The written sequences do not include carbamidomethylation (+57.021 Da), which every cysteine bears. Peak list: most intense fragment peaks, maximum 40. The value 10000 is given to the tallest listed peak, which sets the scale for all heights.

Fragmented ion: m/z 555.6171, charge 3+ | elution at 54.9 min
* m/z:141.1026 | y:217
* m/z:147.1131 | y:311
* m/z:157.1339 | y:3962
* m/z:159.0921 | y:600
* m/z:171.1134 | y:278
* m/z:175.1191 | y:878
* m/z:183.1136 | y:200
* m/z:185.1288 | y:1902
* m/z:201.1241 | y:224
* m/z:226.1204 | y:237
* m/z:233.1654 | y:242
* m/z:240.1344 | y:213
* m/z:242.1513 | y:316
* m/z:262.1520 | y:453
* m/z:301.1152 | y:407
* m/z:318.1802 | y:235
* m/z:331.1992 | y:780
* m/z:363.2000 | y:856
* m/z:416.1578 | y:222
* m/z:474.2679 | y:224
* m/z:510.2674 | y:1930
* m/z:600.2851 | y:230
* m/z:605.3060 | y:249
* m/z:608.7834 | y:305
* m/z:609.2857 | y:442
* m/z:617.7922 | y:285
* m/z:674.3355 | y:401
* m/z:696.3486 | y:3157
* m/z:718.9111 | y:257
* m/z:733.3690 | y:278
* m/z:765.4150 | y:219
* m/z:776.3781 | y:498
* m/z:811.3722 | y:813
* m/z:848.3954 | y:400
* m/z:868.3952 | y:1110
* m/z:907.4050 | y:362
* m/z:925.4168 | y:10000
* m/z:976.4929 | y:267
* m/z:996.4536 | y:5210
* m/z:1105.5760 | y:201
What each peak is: 175.1191: y1 +R, 474.2679: y4 +EAV, 605.3060: y5 +M, 733.3690: y6 +Q, 848.3954: y7 +D, 976.4929: y8 +K, 617.7922: y10^2+ +EE, 674.3355: y11^2+ +L, 776.3781: y13^2+ +GF, 171.1134: b2 +LG, 318.1802: b3 +F, 608.7834: y10-18^2+, 609.2857: y10-17^2+
Rank 1: LGFLEEKDQMEAVR
Confidence in the match: 90%
Modified residues: none
Elemental formula: C72H117N19O24S
Mass error: +3.3 ppm
Intensity explained: 12%
Cleavages seen: 10 of 13
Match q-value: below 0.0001
Protein match: A-type potassium channel modulatory protein DPP6 (Dpp6, Q9Z218)
Position in protein: 619-632
Protein's organism: Mus musculus
Measured neutral mass: 1663.829 Da
Order not shown by the fragments: E11-V13
Likely interfering peptide: LAGGDWFTSR, charge 2, m/z 555.27; its peaks: 185.1288: b2, 242.1513: b3, 262.1520: y2, 363.2000: y3, 510.2674: y4, 696.3486: y5, 811.3722: y6, 868.3952: y7, 925.4168: y8, 996.4536: y9

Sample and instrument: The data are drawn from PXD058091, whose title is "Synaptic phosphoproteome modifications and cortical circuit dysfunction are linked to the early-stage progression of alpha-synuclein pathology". The biological material was derived from Mus musculus. Sample conditions: strain: C57; material: sensorimotor cortex homogenate; treatment: monomeric alpha-synuclein (control); time: 3 months post-injection; extract: phosphopeptide enrichment (PolyMAC). The protein sample was treated with trypsin for digestion. Instrument used: Orbitrap Fusion Lumos. Fragmentation used: HCD.